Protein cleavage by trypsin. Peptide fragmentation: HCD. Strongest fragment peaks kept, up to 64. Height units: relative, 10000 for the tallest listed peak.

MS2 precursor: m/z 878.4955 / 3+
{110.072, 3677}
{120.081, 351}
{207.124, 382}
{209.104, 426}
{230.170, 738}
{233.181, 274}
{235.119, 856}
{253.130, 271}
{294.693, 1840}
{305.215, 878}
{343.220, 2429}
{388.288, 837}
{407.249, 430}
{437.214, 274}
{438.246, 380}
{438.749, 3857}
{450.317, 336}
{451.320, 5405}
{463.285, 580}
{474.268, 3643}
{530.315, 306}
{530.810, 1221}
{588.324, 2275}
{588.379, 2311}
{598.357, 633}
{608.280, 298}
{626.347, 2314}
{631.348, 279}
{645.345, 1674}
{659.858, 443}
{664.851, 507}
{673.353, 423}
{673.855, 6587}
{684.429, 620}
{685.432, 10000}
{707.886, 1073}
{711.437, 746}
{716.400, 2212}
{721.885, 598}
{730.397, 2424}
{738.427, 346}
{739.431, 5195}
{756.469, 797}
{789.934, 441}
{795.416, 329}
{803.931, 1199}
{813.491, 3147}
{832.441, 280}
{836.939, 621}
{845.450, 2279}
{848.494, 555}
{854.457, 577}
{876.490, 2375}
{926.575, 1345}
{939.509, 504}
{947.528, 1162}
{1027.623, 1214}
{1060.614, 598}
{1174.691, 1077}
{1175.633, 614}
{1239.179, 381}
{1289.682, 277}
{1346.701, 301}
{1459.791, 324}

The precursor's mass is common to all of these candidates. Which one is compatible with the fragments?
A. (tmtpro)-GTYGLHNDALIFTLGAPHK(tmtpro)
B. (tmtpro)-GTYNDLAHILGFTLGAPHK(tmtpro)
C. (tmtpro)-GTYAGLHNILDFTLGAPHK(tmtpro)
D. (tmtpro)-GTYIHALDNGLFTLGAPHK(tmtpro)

The answer is D.

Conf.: 0.99
Fragment matches:
685.432 y3
673.855 b10²⁺
451.320 y1
739.431 b4
438.749 b5²⁺
110.072 imm. H
474.268 b6²⁺
813.491 y5
343.220 y3²⁺
730.397 b11²⁺
876.490 b5
626.347 b3
588.379 y2
845.450 b13-H2O²⁺
588.324 b8²⁺
294.693 y2²⁺
645.345 b9²⁺
926.575 y6
530.810 b7²⁺
1027.623 y7
803.931 b12²⁺
947.528 b6
1174.691 y8
305.215 cleaved tag
235.119 int(PH)
756.469 y4
711.437 a4
598.357 a3
1175.633 b8
721.885 b11-NH3²⁺
1060.614 b7
463.285 b2
854.457 b13²⁺
848.494 a5
664.851 b10-H2O²⁺
939.509 b15²⁺
407.249 y5²⁺
209.104 int(HA)
207.124 int(PH-CO)
120.081 imm. F
795.416 b12-NH3²⁺
1459.791 b11
1346.701 b10
1289.682 b9
437.214 int(HALD)